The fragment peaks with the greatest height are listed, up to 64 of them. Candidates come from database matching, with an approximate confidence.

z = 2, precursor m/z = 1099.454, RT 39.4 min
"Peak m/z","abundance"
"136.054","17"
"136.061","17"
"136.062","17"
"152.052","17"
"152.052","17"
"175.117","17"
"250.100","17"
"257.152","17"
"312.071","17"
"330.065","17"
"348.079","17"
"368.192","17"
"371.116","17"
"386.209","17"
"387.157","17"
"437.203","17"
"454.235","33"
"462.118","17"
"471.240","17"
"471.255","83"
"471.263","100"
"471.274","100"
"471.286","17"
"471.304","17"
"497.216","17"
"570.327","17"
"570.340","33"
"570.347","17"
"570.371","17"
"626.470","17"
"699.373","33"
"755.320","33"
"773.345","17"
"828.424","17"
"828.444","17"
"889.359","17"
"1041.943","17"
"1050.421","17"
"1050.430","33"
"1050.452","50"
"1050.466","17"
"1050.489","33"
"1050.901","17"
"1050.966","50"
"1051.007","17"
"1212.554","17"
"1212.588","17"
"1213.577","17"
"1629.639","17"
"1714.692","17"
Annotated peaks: 175.117 -> y1 +R | 471.263 -> y4 +PAQ | 570.340 -> y5 +V | 699.373 -> y6 +E | 828.424 -> y7 +E | 386.209 -> b4 | 773.345 -> b7 +EEE | 454.235 -> y4-NH3 | 1212.554 -> y11-H3PO4 | 1714.692 -> y15-H3PO4 | 368.192 -> b4-H2O | 755.320 -> b7-H2O | 1629.639 -> b15-H3PO4 | 1050.452 -> parent-H3PO4(2+)
Top hit: KGAEEEEDGS[+79.9663]EEEEVPAQR
Probability correct: 90%
Competing matches: none close
Modifications: phosphorylation on S10
Elemental formula: C84H133N24O43P
Calculated mass: 2196.8696 Da
Bonds covered: 7 of 18
From protein: Uncharacterized protein (CHLRE_03g144647v5, A0A2K3DV67)
Protein's organism: Chlamydomonas reinhardtii
Residues whose order the peaks leave open: K1-E4, D8-E12, P16-Q18

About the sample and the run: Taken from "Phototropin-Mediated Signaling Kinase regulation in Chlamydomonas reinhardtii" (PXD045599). Organism: Chlamydomonas reinhardtii. The protease here was trypsin. The instrument used was TripleTOF 5600.